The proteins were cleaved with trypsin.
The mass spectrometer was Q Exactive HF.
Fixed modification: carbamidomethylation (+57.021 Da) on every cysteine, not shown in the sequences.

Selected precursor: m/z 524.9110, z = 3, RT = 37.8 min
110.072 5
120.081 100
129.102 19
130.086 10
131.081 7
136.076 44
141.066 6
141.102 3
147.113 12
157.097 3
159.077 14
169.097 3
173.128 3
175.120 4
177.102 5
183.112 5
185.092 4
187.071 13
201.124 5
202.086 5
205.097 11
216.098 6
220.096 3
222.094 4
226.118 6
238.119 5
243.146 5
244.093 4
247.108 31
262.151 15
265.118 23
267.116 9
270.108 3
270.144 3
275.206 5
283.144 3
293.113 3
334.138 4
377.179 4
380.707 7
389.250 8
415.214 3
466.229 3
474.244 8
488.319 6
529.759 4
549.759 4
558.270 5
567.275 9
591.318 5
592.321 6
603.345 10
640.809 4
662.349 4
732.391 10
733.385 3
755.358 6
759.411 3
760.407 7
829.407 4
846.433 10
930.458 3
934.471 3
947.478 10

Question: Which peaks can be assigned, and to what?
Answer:
mz,ion
120.08,imm(F)
136.08,imm(Y)
265.12,a2
129.10,y1-H2O
159.08,internal-GE-CO
187.07,internal-GE
147.11,y1
205.10,internal-FG
732.39,y6
846.43,y7
603.35,y5
947.48,y8
130.09,y1-NH3
567.28,y10++
474.24,y8++
389.25,y3
488.32,y4
216.10,internal-TN
243.15,internal-NK
558.27,y10-H2O++
275.21,y2
177.10,internal-FG-CO
640.81,y11++
829.41,y7-NH3
529.76,y9-H2O++
334.14,internal-FGE
244.09,internal-NE
293.11,b2
930.46,y8-NH3

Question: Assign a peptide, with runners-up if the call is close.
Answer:
  EYFGETNEDVNKK (confidence 99%)

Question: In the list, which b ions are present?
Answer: b2.

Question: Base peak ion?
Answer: Assignment for m/z 120.081: imm(F), i.e. the immonium ion of phenylalanine.

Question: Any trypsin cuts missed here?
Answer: The sequence shows 1: after K12.